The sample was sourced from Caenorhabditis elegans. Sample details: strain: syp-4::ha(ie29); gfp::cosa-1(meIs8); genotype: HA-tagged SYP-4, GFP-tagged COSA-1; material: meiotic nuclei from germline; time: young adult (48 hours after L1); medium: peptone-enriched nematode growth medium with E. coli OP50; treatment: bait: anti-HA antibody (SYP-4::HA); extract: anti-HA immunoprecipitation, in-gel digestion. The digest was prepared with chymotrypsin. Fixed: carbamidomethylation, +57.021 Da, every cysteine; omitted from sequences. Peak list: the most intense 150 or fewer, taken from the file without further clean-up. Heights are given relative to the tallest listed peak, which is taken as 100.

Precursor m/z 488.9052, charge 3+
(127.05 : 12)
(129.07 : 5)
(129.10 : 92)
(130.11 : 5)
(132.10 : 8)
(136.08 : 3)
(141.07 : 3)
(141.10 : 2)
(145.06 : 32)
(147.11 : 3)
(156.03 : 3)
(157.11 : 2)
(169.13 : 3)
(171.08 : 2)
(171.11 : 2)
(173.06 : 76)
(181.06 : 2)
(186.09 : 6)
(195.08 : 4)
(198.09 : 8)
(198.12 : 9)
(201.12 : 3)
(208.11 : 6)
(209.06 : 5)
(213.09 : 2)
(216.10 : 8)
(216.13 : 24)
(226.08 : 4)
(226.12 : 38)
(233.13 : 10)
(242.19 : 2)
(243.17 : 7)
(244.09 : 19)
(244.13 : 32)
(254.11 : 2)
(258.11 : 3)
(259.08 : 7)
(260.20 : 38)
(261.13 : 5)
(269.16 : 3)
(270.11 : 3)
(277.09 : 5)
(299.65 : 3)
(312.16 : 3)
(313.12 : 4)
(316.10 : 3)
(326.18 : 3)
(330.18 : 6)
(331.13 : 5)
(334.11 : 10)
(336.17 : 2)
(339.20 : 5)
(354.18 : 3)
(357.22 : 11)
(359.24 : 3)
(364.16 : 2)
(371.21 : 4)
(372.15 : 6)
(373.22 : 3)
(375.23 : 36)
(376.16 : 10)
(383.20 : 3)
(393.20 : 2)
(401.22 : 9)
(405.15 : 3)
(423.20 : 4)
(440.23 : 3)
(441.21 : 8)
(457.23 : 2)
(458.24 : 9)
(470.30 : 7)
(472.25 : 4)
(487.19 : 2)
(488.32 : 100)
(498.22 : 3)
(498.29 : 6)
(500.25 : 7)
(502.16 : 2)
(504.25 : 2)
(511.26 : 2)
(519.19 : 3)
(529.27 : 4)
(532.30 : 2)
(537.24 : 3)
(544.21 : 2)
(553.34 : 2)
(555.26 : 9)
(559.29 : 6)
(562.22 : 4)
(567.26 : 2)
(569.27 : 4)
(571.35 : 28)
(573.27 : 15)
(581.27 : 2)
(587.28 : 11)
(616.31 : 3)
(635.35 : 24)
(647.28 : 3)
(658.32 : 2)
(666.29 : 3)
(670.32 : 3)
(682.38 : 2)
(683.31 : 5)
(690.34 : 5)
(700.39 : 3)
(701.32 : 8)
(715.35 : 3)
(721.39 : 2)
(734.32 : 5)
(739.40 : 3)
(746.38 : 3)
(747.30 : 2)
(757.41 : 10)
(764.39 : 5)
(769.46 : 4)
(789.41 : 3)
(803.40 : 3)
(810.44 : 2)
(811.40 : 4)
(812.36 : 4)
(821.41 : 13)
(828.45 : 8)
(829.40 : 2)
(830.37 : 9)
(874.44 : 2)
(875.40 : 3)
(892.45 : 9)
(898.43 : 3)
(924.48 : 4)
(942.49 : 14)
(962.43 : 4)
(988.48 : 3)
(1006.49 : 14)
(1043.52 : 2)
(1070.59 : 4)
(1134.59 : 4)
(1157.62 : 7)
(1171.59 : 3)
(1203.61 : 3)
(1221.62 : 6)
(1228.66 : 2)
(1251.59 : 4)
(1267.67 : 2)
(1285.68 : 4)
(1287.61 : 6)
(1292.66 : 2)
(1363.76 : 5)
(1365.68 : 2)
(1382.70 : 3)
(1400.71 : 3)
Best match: DGASKNAGEM(ox)IDKL
Posterior probability: 99%
Mods: oxidation on M10
Monoisotopic mass: 1463.6926 Da
Precursor error: +0.8 ppm
Bond coverage: 11 of 13
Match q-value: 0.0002
From protein: F-ATPase gamma subunit (CELE_Y69A2AR.18, Q95XJ0)
Protein positions: 260-273
Protein's organism: Caenorhabditis elegans
Precursor neutral mass: 1463.694 Da
Order not shown by the fragments: D1-G2, M10-I11
Annotated peaks:
132.10 → y1 +L
260.20 → y2 +K
375.23 → y3 +D
635.35 → y5 +M(ox)I
764.39 → y6 +E
821.41 → y7 +G
892.45 → y8 +A
1006.49 → y9 +N
1134.59 → y10 +K
1221.62 → y11 +S
1292.66 → y12 +A
173.06 → b2 +DG
244.09 → b3 +A
331.13 → b4 +S
573.27 → b6 +KN
701.32 → b8 +AG
830.37 → b9 +E
242.19 → y2-H2O
243.17 → y2-NH3
357.22 → y3-H2O
470.30 → y4-H2O
571.35 → y5-CH4SO
700.39 → y6-CH4SO
746.38 → y6-H2O
757.41 → y7-CH4SO
803.40 → y7-H2O
828.45 → y8-CH4SO
874.44 → y8-H2O
942.49 → y9-CH4SO
988.48 → y9-H2O
1070.59 → y10-CH4SO
559.29 → y10-NH3^2+
1157.62 → y11-CH4SO
1203.61 → y11-H2O
1228.66 → y12-CH4SO
1285.68 → y13-CH4SO
226.08 → b3-H2O
313.12 → b4-H2O
441.21 → b5-H2O
555.26 → b6-H2O
683.31 → b8-H2O
812.36 → b9-H2O
145.06 → a2
216.10 → a3
129.07 → int(GA)
186.09 → int(NA)
198.12 → int(SK-H2O)
216.13 → int(SK)
233.13 → int(M(ox)I-CO)
244.13 → int(DK)
258.11 → int(AGE)
259.08 → int(EM(ox)-H2O)
261.13 → int(M(ox)I)
277.09 → int(EM(ox))
316.10 → int(GEM(ox)-H2O)
330.18 → int(SKN)
334.11 → int(GEM(ox))
371.21 → int(KNAG)
372.15 → int(NAGE)
376.16 → int(M(ox)ID)
401.22 → int(ASKN)
405.15 → int(AGEM(ox))
504.25 → int(M(ox)IDK)